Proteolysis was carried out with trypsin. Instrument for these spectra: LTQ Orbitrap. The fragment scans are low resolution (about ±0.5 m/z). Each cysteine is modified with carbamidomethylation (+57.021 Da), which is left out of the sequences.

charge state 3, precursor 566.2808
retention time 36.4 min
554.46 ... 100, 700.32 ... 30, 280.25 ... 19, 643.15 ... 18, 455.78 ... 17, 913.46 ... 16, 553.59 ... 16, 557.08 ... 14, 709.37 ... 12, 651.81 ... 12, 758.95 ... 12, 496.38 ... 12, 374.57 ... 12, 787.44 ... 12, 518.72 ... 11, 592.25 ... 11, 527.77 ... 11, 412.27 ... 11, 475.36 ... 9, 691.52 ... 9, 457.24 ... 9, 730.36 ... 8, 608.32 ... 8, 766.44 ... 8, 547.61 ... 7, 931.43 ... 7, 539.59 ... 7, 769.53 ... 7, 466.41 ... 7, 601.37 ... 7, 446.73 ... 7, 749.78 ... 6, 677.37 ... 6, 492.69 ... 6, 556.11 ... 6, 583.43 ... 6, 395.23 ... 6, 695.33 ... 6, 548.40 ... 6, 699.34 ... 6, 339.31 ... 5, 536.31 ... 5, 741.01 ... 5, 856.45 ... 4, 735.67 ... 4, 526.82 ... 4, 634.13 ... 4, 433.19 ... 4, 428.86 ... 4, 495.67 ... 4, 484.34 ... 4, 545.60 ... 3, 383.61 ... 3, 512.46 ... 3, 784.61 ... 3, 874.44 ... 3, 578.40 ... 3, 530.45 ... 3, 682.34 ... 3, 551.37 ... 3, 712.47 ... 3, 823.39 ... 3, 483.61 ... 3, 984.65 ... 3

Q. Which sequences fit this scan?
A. HALQSASAGSGSFTDVR[Label:13C(6)]
Confidence: 99%

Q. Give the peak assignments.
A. y2 at 280.25, y3 at 395.23, b9^2 at 412.27, b10^2 at 455.78, y9-18^2 at 457.24, y9^2 at 466.41, b11-18^2 at 475.36, b11^2 at 484.34, y4 at 496.38, b12-18^2 at 518.72, b12^2 at 527.77, b13-18^2 at 592.25, b13^2 at 601.37, b6 at 608.32, b14^2 at 651.81, b7-18 at 677.37, b7 at 695.33, b15-18^2 at 700.32, b15^2 at 709.37, y6 at 730.36, b16^2 at 758.95, b8 at 766.44, y7 at 787.44, b9 at 823.39, y8 at 874.44, y9-18 at 913.46, y9 at 931.43

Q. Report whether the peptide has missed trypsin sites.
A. No, none.

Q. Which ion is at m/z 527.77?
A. At m/z 527.77: b12^2, corresponding to the first 12 residues (HALQSASAGSGS), charge 2+.

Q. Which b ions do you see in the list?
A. b6, b7, b8, b9, b10, b11, b12, b13, b14, b15 and b16.

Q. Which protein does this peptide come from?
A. Fibronectin (Fn1, P11276), residues 274 to 290.